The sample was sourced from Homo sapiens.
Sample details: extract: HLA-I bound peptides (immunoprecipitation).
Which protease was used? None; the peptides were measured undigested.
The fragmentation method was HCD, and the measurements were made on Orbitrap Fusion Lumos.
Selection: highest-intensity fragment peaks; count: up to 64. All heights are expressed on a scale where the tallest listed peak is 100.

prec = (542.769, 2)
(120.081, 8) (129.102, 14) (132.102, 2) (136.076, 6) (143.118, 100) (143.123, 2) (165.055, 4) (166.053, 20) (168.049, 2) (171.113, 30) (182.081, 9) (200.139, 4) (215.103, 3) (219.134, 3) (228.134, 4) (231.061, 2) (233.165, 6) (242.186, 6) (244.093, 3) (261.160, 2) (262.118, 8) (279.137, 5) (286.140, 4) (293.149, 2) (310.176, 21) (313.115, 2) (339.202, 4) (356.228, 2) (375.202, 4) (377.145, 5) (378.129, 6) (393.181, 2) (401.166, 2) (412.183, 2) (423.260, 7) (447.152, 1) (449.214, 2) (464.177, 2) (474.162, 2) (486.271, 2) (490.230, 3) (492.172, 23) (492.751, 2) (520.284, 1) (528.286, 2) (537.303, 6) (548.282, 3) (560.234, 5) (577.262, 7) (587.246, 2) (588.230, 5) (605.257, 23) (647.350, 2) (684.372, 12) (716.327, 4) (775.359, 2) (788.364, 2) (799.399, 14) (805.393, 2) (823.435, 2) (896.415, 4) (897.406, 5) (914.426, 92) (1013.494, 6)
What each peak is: 182.081 (y1 +Y), 310.176 (y2 +K), 423.260 (y3 +L), 537.303 (y4 +N), 684.372 (y5 +F), 799.399 (y6 +D), 914.426 (y7 +D), 1013.494 (y8 +V), 171.113 (b2 +AV), 286.140 (b3 +D), 401.166 (b4 +D), 775.359 (b7 +FNL), 293.149 (y2-NH3), 896.415 (y7-H2O), 897.406 (y7-NH3), 143.118 (a2), 200.139 (int(NL-CO)), 215.103 (int(VD)), 228.134 (int(NL)), 231.061 (int(DD)), 242.186 (int(LK)), 262.118 (int(FN)), 356.228 (int(NLK)), 375.202 (int(FNL)), 377.145 (int(DFN)), 378.129 (int(DDF)), 490.230 (int(DFNL)), 492.172 (int(DDFN)), 120.081 (immonium F), 136.076 (immonium Y)
ID: AVDDFNLKY, probability 99%
Modifications: none; Monoisotopic mass: 1083.5237 Da; Explained intensity: 73%; Bonds covered: 8 of 8; Protein: Keratin, type I cytoskeletal 23 (KRT23, Q9C075); Taxon: Homo sapiens; Neutral mass: 1083.523 Da; Residues whose order the peaks leave open: none